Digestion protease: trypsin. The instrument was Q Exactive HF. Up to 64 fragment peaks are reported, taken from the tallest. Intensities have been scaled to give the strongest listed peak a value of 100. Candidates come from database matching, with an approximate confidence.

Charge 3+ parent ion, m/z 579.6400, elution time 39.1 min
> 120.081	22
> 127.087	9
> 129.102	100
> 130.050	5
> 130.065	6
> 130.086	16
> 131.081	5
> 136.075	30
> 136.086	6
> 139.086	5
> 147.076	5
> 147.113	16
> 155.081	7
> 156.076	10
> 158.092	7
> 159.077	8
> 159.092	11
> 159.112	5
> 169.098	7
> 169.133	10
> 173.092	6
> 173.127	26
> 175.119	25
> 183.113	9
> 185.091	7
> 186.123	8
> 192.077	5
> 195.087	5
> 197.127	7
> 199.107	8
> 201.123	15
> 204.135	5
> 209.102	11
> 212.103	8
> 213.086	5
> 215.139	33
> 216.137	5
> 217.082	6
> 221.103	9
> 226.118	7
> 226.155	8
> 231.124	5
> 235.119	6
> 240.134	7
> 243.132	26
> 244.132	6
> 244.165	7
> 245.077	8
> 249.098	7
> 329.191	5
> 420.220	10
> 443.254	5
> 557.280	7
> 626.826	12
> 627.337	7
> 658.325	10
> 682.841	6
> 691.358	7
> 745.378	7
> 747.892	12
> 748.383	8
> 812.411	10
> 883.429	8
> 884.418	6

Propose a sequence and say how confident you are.
LEIEVRNPQTHGTSR
Confidence: 99%

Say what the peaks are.
158.092 is y1-NH3, 175.119 is y1, 215.139 is a2, 243.132 is b2, 420.220 is y4, 557.280 is y5, 626.826 is y11++, 658.325 is y6, 682.841 is y12-NH3++, 691.358 is y12++, 747.892 is y13++, 812.411 is y14++, 883.429 is y8

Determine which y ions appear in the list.
y1, y4, y5, y6, y8, y11, y12, y13 and y14.

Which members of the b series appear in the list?
b2.

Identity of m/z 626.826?
The peak at m/z 626.826 is y11++: the last 11 residues (VRNPQTHGTSR), charge 2+.